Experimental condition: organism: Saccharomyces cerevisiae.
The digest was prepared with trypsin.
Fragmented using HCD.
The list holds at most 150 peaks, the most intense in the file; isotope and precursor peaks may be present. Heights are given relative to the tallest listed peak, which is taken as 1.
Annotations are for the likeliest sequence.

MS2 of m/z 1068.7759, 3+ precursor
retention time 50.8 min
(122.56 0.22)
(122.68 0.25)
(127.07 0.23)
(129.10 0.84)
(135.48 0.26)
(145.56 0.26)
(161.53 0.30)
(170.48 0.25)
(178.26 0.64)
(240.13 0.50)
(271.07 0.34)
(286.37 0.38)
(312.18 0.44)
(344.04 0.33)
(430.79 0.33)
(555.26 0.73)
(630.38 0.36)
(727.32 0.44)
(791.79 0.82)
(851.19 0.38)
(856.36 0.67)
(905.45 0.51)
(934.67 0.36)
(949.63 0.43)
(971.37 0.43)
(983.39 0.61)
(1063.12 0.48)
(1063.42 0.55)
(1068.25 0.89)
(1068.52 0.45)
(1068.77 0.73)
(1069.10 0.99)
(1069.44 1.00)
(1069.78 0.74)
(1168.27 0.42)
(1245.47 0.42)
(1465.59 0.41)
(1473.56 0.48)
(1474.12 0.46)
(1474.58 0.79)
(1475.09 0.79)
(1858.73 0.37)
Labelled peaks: 312.18 is y_2 +HR, 555.26 is y_4 +NE, 727.32 is y_6 +GD, 856.36 is y_7 +E, 971.37 is y_8 +D, 1473.56 is y_12, 1858.73 is y_16, 1474.12 is y_25(2+), 1465.59 is y_25-NH3(2+), 240.13 is b_2-H2O, 1063.12 is parent-NH3(3+)
Ranking:
- EKPNTFEQDKEGEQADEEEDEGDNEHR: 90%
Mods: none | Chemical formula: C128H190N38O59 | Calculated mass: 3203.3035 Da | Precursor mass error: +0.7 ppm | Intensity explained: 25% | Cleavages seen: 8 of 26